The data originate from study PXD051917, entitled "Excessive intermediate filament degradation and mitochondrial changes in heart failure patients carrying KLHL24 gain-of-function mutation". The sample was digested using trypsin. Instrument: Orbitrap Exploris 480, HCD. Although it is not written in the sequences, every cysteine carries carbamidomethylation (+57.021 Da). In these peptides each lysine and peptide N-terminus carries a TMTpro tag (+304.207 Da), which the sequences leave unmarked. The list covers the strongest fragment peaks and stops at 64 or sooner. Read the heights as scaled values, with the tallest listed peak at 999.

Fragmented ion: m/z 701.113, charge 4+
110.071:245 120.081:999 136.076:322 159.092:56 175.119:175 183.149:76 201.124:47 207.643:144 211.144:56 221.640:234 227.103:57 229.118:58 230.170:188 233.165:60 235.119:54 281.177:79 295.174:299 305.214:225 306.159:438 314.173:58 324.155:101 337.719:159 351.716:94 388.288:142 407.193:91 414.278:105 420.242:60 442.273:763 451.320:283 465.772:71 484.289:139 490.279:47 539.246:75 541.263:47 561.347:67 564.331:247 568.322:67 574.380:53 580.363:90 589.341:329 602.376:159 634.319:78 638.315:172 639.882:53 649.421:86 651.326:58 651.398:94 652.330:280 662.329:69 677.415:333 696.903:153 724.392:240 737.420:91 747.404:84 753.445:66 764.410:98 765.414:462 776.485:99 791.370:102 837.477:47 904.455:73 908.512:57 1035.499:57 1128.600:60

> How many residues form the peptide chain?
17 amino acid residues.

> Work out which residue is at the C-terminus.
R = arginine.

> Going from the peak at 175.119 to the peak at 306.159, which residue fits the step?
For a gap of 131.040, the match is methionine (M), with residue mass 131.040.

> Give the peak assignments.
175.119 = y1; 306.159 = y2; 662.329 = y5; 791.370 = y6; 904.455 = y7; 1035.499 = y8; 442.273 = b1; 221.640 = b1++; 589.341 = b2; 295.174 = b2++; 351.716 = b3++; 465.772 = b5++; 414.278 = a1; 561.347 = a2; 201.124 = int(LD-CO); 229.118 = int(LD); 110.071 = Imm-H; 120.081 = Imm-F; 305.214 = intact tag

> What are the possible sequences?
HFILDECDKMLEQLDMR, almost certain

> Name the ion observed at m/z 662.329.
Ion: y5. m/z: 662.329. Corresponds to the last 5 residues (QLDMR), charge 1+.

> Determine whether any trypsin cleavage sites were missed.
The number of missed sites is 1: after K9.

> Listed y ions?
y1, y2, y5, y6, y7 and y8.